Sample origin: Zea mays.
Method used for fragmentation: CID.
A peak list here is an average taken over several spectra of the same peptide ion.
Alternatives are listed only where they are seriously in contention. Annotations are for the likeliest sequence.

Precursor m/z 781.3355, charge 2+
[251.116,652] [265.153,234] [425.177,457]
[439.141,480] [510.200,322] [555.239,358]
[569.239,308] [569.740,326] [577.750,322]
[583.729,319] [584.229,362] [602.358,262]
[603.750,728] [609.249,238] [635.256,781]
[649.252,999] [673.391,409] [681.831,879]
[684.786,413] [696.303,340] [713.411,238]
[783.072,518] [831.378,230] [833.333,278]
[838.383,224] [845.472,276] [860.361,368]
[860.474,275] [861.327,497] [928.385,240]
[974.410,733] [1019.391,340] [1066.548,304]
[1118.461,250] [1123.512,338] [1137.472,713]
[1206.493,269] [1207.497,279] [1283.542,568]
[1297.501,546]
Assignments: y2+ +VF (265.153), y3+ +C(+57.02) (425.177), y6+ +HIY (838.383), y9+ +GLD (1123.512), y10+ +C(+57.02) (1283.542), b3+ +MFC(+57.02) (439.141), b5+ +GL (609.249), b7+ +DH (861.327), b8+ +I (974.410), b9+ +Y (1137.472), b9++ (569.239), b10+ +C(+57.02) (1297.501), b10++ (649.252), a2+ (251.116), a7+ (833.333), b9++ 13C (569.740)
Candidate sequences:
#1 MFC(+57.02)GLDHIYC(+57.02)VF 0.99
PTMs: carbamidomethylation on C3 and carbamidomethylation on C10 | Formula: C71H100N16O18S3 | Calculated monoisotopic mass: 1560.6564 Da | Explained intensity: 46%